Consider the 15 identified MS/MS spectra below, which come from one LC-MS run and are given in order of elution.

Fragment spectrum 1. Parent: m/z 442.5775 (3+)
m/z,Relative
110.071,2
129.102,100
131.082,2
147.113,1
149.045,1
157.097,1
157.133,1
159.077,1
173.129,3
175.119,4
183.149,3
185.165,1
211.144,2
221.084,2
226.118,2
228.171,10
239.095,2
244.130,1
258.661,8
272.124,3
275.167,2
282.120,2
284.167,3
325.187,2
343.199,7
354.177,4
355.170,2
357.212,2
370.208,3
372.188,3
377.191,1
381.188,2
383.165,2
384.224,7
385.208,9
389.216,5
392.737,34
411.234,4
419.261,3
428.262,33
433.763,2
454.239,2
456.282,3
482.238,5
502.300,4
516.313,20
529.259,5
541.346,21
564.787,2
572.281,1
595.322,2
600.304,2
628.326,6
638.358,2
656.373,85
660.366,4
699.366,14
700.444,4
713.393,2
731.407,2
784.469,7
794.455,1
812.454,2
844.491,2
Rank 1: TGSHVLAGTINQK
Conf.: 90%
Not ruled out: none close
Intensity explained: 29%
Observed mass: 1324.711 Da
Marked peaks: 110.071 [imm. H], 129.102 [y1-H2O], 131.082 [a2], 147.113 [y1], 159.077 [b2], 372.188 [y3-NH3], 383.165 [b4], 389.216 [y3], 454.239 [a5], 482.238 [b5], 502.300 [y4], 595.322 [b6], 660.366 [y6], 713.393 [y7-H2O], 731.407 [y7], 844.491 [y8]
Probable co-eluting peptide: VKDLPGVR [z=2] - 175.119 [y1], 228.171 [b2], 343.199 [b3], 428.262 [y4], 456.282 [b4], 541.346 [y5], 656.373 [y6], 784.469 [y7]

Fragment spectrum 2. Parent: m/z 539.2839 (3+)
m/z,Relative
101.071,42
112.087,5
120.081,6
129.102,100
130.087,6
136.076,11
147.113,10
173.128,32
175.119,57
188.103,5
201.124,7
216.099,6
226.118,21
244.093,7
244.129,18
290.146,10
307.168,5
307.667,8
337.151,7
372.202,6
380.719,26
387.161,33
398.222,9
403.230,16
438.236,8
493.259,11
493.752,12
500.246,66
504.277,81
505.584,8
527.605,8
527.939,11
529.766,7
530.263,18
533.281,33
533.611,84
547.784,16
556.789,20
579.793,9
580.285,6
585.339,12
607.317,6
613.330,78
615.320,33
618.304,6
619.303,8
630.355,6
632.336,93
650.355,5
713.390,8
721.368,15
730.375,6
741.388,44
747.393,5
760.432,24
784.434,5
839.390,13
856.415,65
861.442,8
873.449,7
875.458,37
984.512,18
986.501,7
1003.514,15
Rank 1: RDDLLQDKQTLDR
Conf.: 99%
Not ruled out: none close
Intensity explained: 73%
Observed mass: 1614.830 Da
Marked peaks: 101.071 [imm. Q], 112.087 [imm. R-NH3], 175.119 [y1], 216.099 [internal QD-CO], 244.093 [internal QD], 244.129 [y4-NH3++], 290.146 [y2], 307.168 [b5++], 307.667 [y5-H2O++], 372.202 [y6-NH3++], 380.719 [y6++], 387.161 [b3], 403.230 [y3], 438.236 [y7++], 493.259 [y8-H2O++], 493.752 [y8-NH3++], 500.246 [b4], 504.277 [y4], 533.281 [p-H2O+++], 533.611 [p-NH3+++], 547.784 [b9-H2O++], 556.789 [b9++], 585.339 [a5], 607.317 [b10++], 613.330 [b5], 632.336 [y5], 713.390 [a6], 721.368 [b12++], 730.375 [y12++], 741.388 [b6], 760.432 [y6], 839.390 [b7-NH3], 856.415 [b7], 875.458 [y7], 984.512 [b8], 1003.514 [y8]

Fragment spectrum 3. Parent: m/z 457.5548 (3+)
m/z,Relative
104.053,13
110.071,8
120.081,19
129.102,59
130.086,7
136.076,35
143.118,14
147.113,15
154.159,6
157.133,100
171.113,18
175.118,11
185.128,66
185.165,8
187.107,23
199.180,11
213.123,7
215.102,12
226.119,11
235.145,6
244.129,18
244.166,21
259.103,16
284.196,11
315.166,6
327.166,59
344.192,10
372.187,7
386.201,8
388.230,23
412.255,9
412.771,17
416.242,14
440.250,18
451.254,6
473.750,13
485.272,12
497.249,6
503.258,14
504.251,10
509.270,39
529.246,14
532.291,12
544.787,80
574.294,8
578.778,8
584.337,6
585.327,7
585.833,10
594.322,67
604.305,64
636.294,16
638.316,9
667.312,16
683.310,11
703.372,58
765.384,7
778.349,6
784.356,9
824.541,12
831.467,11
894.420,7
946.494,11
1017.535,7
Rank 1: VDVYEDKDM[+15.9949]LK
Conf.: 90%
Not ruled out: none close
Intensity explained: 19%
Observed mass: 1369.643 Da
Marked peaks: 104.053 [imm. M], 129.102 [y1-H2O], 130.086 [y1-NH3], 136.076 [imm. Y], 147.113 [y1], 187.107 [a2], 215.102 [b2], 497.249 [y8-CH4SO++], 504.251 [y4-H2O], 529.246 [y8++], 578.778 [y9++], 636.294 [y10++], 765.384 [y6], 894.420 [y7]
Probable co-eluting peptide: ALVAADKVTDAAAR [z=3] - 175.118 [y1], 185.128 [b2], 284.196 [b3], 388.230 [y4], 503.258 [y5], 604.305 [y6], 703.372 [y7], 831.467 [y8], 946.494 [y9], 1017.535 [y10]

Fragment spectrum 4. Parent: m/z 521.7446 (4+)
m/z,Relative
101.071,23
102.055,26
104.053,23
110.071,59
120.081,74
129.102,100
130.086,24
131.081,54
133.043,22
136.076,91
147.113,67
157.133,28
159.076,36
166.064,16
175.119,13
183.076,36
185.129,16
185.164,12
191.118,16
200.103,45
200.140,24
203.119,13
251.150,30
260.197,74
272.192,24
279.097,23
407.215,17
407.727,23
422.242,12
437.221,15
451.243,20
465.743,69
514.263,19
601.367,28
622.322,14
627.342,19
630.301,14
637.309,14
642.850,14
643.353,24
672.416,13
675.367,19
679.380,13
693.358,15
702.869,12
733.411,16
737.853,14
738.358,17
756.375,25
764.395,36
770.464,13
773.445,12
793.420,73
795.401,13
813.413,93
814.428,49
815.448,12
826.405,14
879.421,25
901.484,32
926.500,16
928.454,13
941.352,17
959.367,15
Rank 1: AQEGSHPFC[+57.0215]GSIGELHTEK
Conf.: 90%
Not ruled out: none close
Intensity explained: 37%
Observed mass: 2082.949 Da
Marked peaks: 101.071 [imm. Q], 102.055 [imm. E], 110.071 [imm. H], 120.081 [imm. F], 129.102 [y1-H2O], 130.086 [y1-NH3], 133.043 [imm. C(cam)], 147.113 [y1], 183.076 [b2-NH3], 200.103 [b2], 407.215 [y7++], 514.263 [y4], 627.342 [y5], 737.853 [y13++], 738.358 [y13++ iso1], 795.401 [y7-H2O], 813.413 [y7], 926.500 [y8]

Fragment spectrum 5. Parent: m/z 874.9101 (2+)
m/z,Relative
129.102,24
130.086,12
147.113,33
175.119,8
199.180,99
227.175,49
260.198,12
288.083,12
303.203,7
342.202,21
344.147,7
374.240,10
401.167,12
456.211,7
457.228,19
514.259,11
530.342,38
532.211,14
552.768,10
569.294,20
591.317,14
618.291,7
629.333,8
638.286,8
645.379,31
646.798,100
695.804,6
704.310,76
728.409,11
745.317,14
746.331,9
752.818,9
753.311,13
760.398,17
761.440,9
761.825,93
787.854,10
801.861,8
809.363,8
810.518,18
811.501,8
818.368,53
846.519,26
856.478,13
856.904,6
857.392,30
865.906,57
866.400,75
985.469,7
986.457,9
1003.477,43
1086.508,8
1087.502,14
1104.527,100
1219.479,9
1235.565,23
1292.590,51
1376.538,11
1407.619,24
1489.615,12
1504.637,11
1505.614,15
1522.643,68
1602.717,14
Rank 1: LLDDGMTENDDRNLK
Conf.: 99%
Not ruled out: none close
Intensity explained: 83%
Observed mass: 1747.806 Da
Marked peaks: 129.102 [y1-H2O], 130.086 [y1-NH3], 147.113 [y1], 199.180 [a2], 227.175 [b2], 260.198 [y2], 288.083 [internal DDG], 342.202 [b3], 344.147 [internal LDD], 374.240 [y3], 401.167 [internal LDDG], 457.228 [b4], 530.342 [y4], 552.768 [y9++], 618.291 [y10++], 638.286 [y11-NH3++], 646.798 [y11++], 695.804 [y12-NH3++], 704.310 [y12++], 745.317 [b13++], 746.331 [b7], 752.818 [y13-H2O++], 753.311 [y13-NH3++], 760.398 [y6], 761.825 [y13++], 801.861 [b14++], 809.363 [y14-H2O++], 818.368 [y14++], 865.906 [p-H2O++], 866.400 [p-NH3++], 985.469 [y8-H2O], 986.457 [y8-NH3], 1003.477 [y8], 1086.508 [y9-H2O], 1087.502 [y9-NH3], 1104.527 [y9], 1219.479 [b11], 1235.565 [y10], 1292.590 [y11], 1407.619 [y12], 1489.615 [b13], 1504.637 [y13-H2O], 1505.614 [y13-NH3], 1522.643 [y13], 1602.717 [b14]

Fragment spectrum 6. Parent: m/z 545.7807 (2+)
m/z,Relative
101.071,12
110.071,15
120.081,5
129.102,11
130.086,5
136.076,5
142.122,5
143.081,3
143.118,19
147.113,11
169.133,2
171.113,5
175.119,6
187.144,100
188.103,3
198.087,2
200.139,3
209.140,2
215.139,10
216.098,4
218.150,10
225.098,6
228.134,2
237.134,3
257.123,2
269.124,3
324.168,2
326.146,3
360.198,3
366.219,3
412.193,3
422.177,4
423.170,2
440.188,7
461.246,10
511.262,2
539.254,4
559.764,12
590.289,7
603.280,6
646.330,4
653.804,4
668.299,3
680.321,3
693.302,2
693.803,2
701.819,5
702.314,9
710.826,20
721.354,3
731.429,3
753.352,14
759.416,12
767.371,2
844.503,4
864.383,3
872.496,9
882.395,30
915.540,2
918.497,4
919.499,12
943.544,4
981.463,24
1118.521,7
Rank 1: AANIM[+15.9949]LDAGAK
Conf.: 90%
Not ruled out: none close
Intensity explained: 10%
Observed mass: 1089.547 Da
Marked peaks: 129.102 [y1-H2O], 130.086 [y1-NH3], 143.081 [b2], 147.113 [y1], 200.139 [y2-H2O], 218.150 [y2], 257.123 [b3], 721.354 [y7]

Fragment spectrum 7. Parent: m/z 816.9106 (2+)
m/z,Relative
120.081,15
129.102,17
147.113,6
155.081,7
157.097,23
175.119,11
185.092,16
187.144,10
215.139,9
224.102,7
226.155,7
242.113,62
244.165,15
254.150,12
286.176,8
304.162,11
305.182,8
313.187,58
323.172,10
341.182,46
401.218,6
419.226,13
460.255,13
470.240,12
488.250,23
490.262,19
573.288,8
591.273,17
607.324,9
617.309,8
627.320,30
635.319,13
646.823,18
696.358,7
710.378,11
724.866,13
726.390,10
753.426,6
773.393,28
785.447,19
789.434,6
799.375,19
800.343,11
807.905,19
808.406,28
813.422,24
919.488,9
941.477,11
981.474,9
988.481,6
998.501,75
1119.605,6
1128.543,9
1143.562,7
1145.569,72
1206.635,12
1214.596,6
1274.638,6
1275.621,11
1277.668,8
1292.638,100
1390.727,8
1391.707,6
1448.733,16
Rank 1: SPGVFFGQSVHANGTK
Conf.: 99%
Not ruled out: none close
Intensity explained: 82%
Observed mass: 1631.807 Da
Marked peaks: 120.081 [imm. F], 129.102 [y1-H2O], 147.113 [y1], 155.081 [internal PG], 157.097 [a2], 185.092 [b2], 224.102 [b3-H2O], 242.113 [b3], 254.150 [internal PGV], 305.182 [y3], 313.187 [a4], 323.172 [b4-H2O], 341.182 [b4], 401.218 [y4-H2O], 419.226 [y4], 460.255 [a5], 470.240 [b5-H2O], 488.250 [b5], 490.262 [y5], 573.288 [y11++], 607.324 [a6], 617.309 [b6-H2O], 627.320 [y6], 635.319 [b6], 646.823 [y12++], 696.358 [y13++], 724.866 [y14++], 726.390 [y7], 773.393 [y15++], 807.905 [p-H2O++], 808.406 [p-H2O++ iso1], 813.422 [y8], 941.477 [y9], 981.474 [y10-NH3], 988.481 [b10-H2O], 998.501 [y10], 1128.543 [y11-NH3], 1143.562 [b11], 1145.569 [y11], 1214.596 [b12], 1274.638 [y12-H2O], 1275.621 [y12-NH3], 1292.638 [y12], 1391.707 [y13], 1448.733 [y14]
Probable co-eluting peptide: TLAAASSLGM[+15.9949]TEKLPK [z=2] - 215.139 [b2], 244.165 [y2], 286.176 [b3], 919.488 [y8], 1119.605 [y10], 1206.635 [y11], 1277.668 [y12], 1390.727 [b14]

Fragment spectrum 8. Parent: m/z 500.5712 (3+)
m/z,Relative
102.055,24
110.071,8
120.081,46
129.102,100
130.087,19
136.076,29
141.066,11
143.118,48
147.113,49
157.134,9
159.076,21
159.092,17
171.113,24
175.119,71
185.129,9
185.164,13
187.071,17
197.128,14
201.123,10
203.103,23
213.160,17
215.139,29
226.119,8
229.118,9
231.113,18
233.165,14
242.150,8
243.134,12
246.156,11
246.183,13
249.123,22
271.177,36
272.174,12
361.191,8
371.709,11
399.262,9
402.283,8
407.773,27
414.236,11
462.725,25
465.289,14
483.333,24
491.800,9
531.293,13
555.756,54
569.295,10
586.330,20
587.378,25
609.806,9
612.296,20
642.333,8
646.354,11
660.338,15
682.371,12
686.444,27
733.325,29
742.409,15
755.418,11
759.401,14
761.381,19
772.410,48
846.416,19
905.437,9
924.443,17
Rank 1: EFLGEYDEDRVK
Conf.: 99%
Not ruled out: none close
Intensity explained: 34%
Observed mass: 1498.692 Da
Marked peaks: 102.055 [a1], 120.081 [imm. F], 129.102 [y1-H2O], 130.087 [y1-NH3], 136.076 [imm. Y], 147.113 [y1], 246.183 [y2], 249.123 [a2], 402.283 [y3], 462.725 [y7++], 555.756 [y9++], 612.296 [y10++], 646.354 [y5], 761.381 [y6], 924.443 [y7]

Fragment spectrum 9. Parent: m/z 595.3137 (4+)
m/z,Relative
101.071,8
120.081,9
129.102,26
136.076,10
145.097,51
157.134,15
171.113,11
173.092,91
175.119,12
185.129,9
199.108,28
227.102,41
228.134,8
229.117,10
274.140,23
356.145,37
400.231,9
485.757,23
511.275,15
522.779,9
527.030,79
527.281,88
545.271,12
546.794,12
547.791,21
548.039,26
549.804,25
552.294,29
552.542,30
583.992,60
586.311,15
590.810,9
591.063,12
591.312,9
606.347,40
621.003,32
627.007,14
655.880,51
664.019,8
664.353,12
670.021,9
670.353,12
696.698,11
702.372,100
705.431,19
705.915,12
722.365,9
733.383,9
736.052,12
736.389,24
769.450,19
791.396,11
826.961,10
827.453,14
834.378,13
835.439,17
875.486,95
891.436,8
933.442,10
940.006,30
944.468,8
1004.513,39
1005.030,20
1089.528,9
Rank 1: TATPEEPDQVVIKGVREEGPAR
Conf.: 99%
Not ruled out: none close
Intensity explained: 72%
Observed mass: 2377.226 Da
Marked peaks: 101.071 [imm. Q], 145.097 [a2], 171.113 [internal TP-CO], 173.092 [b2], 175.119 [y1], 199.108 [internal TP], 227.102 [internal PE], 228.134 [internal QV], 274.140 [b3], 356.145 [internal PEE], 400.231 [y4], 485.757 [y9++], 527.030 [y19++++], 527.281 [y19++++ iso1], 549.804 [y10++], 552.294 [y20++++], 552.542 [y20++++ iso1], 583.992 [y16+++], 590.810 [p-H2O++++], 591.063 [p-NH3++++], 591.312 [p-NH3++++ iso1], 606.347 [y11++], 627.007 [y17+++], 655.880 [y12++], 670.021 [y18+++], 670.353 [y18+++ iso1], 702.372 [y19+++], 733.383 [b14++], 736.052 [y20+++], 736.389 [y20+++ iso1], 769.450 [y14++], 826.961 [y15++], 875.486 [y16++], 940.006 [y17++]

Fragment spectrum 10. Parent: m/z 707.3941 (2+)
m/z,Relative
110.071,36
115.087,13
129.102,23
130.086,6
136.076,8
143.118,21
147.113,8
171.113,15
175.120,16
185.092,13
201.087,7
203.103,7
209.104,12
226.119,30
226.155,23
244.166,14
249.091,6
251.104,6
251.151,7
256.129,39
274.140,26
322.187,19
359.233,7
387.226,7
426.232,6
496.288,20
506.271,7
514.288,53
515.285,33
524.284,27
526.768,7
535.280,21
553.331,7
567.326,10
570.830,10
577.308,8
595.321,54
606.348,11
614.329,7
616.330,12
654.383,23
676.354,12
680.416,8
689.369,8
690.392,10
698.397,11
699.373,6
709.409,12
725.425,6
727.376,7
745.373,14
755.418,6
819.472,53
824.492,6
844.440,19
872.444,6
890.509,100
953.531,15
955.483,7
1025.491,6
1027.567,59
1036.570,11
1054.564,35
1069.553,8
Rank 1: TTALHAIPSYAIR
Conf.: 99%
Not ruled out: none close
Intensity explained: 57%
Observed mass: 1412.774 Da
Marked peaks: 110.071 [imm. H], 136.076 [imm. Y], 175.120 [y1], 185.092 [b2-H2O], 203.103 [b2], 209.104 [internal HA], 251.104 [internal SY], 251.151 [internal LH], 256.129 [b3-H2O], 274.140 [b3], 322.187 [internal ALH], 387.226 [b4], 496.288 [a5], 506.271 [b5-H2O], 514.288 [y9++], 524.284 [b5], 567.326 [a6], 570.830 [y10++], 577.308 [b6-H2O], 595.321 [b6], 606.348 [y11++], 689.369 [y6-NH3], 690.392 [b7-H2O], 698.397 [p-H2O++], 819.472 [y7], 890.509 [y8], 1027.567 [y9]
Probable co-eluting peptide: AVETPKVVETPQVETPKAEA [z=3] - 171.113 [b2], 515.285 [y5], 616.330 [y6], 745.373 [y7], 824.492 [b8], 844.440 [y8], 953.531 [b9], 1069.553 [y10]

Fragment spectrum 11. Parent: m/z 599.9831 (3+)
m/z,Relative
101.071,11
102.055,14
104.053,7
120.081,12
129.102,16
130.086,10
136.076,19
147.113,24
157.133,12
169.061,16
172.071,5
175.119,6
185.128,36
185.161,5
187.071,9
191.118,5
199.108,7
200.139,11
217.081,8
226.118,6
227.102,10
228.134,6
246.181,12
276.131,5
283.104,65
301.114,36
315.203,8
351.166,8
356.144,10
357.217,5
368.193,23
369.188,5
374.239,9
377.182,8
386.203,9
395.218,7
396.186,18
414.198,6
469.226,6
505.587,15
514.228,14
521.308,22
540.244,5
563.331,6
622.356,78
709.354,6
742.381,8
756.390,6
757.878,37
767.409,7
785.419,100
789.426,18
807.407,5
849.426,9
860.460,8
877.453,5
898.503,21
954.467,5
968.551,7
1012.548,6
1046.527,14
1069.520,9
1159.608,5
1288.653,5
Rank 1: IAVPEELGEAPEYKPR
Conf.: 99%
Not ruled out: none close
Intensity explained: 25%
Observed mass: 1796.927 Da
Marked peaks: 102.055 [imm. E], 136.076 [imm. Y], 157.133 [a2], 175.119 [y1], 185.128 [b2], 356.144 [internal PEE], 395.218 [y6++], 469.226 [internal PEEL], 505.587 [y13+++], 563.331 [y4], 709.354 [y12++], 757.878 [y13++], 789.426 [y6], 807.407 [y14++], 860.460 [y7], 1046.527 [y9], 1159.608 [y10], 1288.653 [y11]
Probable co-eluting peptide: EGNLYTFQVK [z=2] - 147.113 [y1], 187.071 [b2], 246.181 [y2], 301.114 [b3], 374.239 [y3], 414.198 [b4], 521.308 [y4], 622.356 [y5], 785.419 [y6], 898.503 [y7], 1012.548 [y8]

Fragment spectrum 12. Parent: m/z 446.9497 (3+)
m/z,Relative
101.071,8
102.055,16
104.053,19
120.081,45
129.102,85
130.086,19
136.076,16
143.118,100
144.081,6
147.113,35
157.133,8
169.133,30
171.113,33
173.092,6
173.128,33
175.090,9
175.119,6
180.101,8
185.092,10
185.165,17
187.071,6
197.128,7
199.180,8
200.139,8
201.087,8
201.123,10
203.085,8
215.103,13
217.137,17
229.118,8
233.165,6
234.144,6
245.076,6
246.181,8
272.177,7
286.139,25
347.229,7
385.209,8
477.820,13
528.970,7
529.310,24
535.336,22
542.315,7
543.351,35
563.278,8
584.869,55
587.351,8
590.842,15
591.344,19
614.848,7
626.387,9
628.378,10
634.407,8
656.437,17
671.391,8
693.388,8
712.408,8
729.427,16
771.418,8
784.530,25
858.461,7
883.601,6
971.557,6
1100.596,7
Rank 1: AVVDAVKIPVTVK
Conf.: 99%
Not ruled out: none close
Intensity explained: 49%
Observed mass: 1337.827 Da
Marked peaks: 129.102 [y1-H2O], 130.086 [y1-NH3], 143.118 [a2], 147.113 [y1], 171.113 [b2], 246.181 [y2], 272.177 [y5++], 286.139 [internal VDA], 347.229 [y3], 385.209 [b4], 477.820 [y9++], 535.336 [y10++], 543.351 [y5], 584.869 [y11++], 634.407 [y12++], 656.437 [y6], 784.530 [y7], 883.601 [y8]

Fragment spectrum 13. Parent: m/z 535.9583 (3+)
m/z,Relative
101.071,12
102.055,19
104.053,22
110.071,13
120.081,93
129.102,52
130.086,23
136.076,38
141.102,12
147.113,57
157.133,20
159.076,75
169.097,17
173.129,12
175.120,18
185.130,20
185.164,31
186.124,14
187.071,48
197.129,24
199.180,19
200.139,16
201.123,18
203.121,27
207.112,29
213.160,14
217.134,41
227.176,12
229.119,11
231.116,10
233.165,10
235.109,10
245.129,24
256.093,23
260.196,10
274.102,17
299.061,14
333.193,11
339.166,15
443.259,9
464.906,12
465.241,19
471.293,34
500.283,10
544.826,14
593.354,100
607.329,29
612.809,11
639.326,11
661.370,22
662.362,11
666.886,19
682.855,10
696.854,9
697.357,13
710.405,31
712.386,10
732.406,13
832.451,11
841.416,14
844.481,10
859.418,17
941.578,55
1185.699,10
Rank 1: DASFPFPVRVETLK
Conf.: 99%
Not ruled out: none close
Intensity explained: 58%
Observed mass: 1604.853 Da
Marked peaks: 102.055 [imm. E], 120.081 [imm. F], 129.102 [y1-H2O], 130.086 [y1-NH3], 147.113 [y1], 159.076 [a2], 187.071 [b2], 197.129 [internal PV], 201.123 [internal VE-CO], 207.112 [internal SF-CO], 217.134 [internal FP-CO], 229.119 [internal VE], 235.109 [internal SF], 245.129 [internal FP], 256.093 [b3-H2O], 260.196 [y2], 274.102 [b3], 471.293 [y8++], 544.826 [y9++], 593.354 [y10++], 666.886 [y11++], 710.405 [y12++], 941.578 [y8], 1185.699 [y10]

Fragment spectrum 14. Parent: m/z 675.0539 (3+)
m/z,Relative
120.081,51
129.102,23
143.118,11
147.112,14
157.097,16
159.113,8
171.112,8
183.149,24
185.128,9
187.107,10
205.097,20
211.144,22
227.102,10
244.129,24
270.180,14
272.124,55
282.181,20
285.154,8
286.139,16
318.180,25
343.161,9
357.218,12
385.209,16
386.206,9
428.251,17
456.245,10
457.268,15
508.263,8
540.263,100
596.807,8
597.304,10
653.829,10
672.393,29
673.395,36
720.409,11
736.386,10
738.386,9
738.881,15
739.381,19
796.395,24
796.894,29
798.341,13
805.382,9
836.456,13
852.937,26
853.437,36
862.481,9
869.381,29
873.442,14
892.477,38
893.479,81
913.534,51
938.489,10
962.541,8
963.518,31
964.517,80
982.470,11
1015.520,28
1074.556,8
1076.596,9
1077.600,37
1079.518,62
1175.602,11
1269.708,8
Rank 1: VSLANVAVENIPALLDKEK
Conf.: 90%
Not ruled out: none close
Intensity explained: 13%
Observed mass: 2022.140 Da
Marked peaks: 129.102 [y1-H2O], 147.112 [y1], 159.113 [a2], 187.107 [b2], 282.181 [b3-H2O], 457.268 [y8++], 720.409 [y13++], 862.481 [y16++], 913.534 [y8], 962.541 [y18++], 1269.708 [y11]
Probable co-eluting peptide: GVIPLAAM[+15.9949]FEER [z=2] - 157.097 [b2], 270.180 [b3], 798.341 [y6], 869.381 [y7], 982.470 [y8], 1079.518 [y9]

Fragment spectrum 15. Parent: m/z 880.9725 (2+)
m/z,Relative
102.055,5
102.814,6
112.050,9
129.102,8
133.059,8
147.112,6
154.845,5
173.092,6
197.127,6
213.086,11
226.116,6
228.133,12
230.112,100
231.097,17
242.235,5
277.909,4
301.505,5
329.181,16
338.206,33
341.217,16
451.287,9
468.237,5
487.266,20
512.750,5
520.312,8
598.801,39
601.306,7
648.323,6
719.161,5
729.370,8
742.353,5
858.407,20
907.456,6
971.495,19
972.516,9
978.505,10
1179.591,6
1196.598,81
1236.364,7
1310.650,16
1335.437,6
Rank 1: [-17.0265]-QILLNPQLEQNPGWK
Conf.: 99%
Not ruled out: none close
Intensity explained: 55%
Observed mass: 1759.930 Da
Marked peaks: 102.055 [imm. E], 129.102 [y1-H2O], 147.112 [y1], 197.127 [a2], 226.116 [internal PQ], 228.133 [internal LN], 338.206 [b3], 341.217 [internal LLN], 451.287 [b4], 487.266 [y4], 598.801 [y10++], 601.306 [y5], 729.370 [y6], 858.407 [y7], 971.495 [y8], 1179.591 [y10-NH3], 1196.598 [y10], 1310.650 [y11]

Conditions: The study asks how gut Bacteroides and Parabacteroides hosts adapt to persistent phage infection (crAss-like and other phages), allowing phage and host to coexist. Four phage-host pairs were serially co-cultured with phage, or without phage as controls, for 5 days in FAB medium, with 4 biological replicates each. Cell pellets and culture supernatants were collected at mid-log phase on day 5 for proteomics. The digest was prepared with trypsin. Spectra were recorded on Orbitrap Exploris 480 using HCD fragmentation.